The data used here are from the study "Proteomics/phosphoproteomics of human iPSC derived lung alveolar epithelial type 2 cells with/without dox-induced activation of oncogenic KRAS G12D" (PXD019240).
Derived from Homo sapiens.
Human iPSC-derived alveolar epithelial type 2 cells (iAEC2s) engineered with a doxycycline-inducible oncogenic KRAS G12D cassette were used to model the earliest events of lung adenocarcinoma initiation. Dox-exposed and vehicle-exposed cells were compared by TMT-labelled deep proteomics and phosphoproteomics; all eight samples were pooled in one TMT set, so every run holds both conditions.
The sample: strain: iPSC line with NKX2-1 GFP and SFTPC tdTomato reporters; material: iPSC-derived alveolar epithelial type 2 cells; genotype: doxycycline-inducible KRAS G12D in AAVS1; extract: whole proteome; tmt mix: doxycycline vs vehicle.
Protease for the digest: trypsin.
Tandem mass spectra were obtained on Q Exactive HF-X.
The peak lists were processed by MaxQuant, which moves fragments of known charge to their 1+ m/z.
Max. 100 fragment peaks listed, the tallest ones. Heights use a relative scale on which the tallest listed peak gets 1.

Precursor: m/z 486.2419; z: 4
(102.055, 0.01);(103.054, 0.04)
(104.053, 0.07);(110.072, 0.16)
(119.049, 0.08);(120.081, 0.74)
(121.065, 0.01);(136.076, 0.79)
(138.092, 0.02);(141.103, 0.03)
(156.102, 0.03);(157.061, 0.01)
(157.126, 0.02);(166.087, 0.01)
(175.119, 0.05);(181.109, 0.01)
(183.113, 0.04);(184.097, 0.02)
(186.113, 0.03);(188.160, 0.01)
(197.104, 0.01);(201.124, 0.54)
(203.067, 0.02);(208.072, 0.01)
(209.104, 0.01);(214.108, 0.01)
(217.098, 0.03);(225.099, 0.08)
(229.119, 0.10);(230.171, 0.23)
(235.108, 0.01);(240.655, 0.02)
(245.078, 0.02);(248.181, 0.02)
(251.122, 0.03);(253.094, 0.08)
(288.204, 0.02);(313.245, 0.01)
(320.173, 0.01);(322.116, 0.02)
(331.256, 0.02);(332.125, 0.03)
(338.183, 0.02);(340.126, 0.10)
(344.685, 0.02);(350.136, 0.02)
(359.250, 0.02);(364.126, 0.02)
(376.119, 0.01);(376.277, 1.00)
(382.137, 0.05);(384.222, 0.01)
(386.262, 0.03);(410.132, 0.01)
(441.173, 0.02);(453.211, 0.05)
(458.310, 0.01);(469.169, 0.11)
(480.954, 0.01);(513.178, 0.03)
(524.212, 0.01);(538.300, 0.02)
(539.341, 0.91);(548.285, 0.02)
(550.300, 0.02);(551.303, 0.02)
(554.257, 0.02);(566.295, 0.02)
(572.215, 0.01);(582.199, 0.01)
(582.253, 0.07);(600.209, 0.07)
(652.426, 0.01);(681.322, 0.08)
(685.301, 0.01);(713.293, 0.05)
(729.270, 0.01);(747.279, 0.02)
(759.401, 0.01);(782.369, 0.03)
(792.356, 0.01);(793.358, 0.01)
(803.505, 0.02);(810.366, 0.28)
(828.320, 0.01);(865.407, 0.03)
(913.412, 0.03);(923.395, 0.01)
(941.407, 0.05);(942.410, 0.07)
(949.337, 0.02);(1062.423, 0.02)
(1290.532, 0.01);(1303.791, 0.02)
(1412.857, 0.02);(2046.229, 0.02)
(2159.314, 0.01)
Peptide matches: {"DLISHDEMFSDIYK(tmt)": "99%"}
Mods: a TMT 6/10/11-plex tag on K14
Molecular formula: C84[13C]4H133N18[15N]O28S
Calculated monoisotopic mass: 1940.9393 Da
Error: -0.4 ppm
Cleavages seen: 8 of 13
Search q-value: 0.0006
Precursor neutral mass: 1940.938 Da
Residues the ladder does not order: D1-L2, I3-H5, F9-D11
Explained peaks: y1 at 376.277 | y2 at 539.341 | Imm-Y at 136.076 | Imm-F at 120.081 | a2 at 201.124 | b7 at 810.366 | whole tag at 230.171 | Imm-H at 110.072 | int. SHDE at 469.169 | b2 at 229.119 | int. SHD at 340.126 | int. HD at 253.094 | b6 at 681.322 | int. SH at 225.099 | Imm-M at 104.053 | int. HDE at 382.137 | b8 at 941.407 | int. ISHD at 453.211 | a7 at 782.369 | int. FSD-H2O at 332.125 | int. FS-H2O at 217.098 | int. HDEM at 513.178 | a8 at 913.412 | b5-H2O at 548.285 | int. SD at 203.067 | y1-NH3 at 359.250 | int. SHD-H2O at 322.116 | int. HDE-H2O at 364.126 | b5 at 566.295 | int. DE at 245.078 | int. ISH at 338.183 | int. FSD at 350.136 | a5 at 538.300 | int. DEM at 376.119 | b8-H2O at 923.395 | b11 at 1290.532 | y3 at 652.426 | int. SH-CO at 197.104 | Imm-E at 102.055 | int. ISH-H2O at 320.173 | int. FS at 235.108 | b7-H2O at 792.356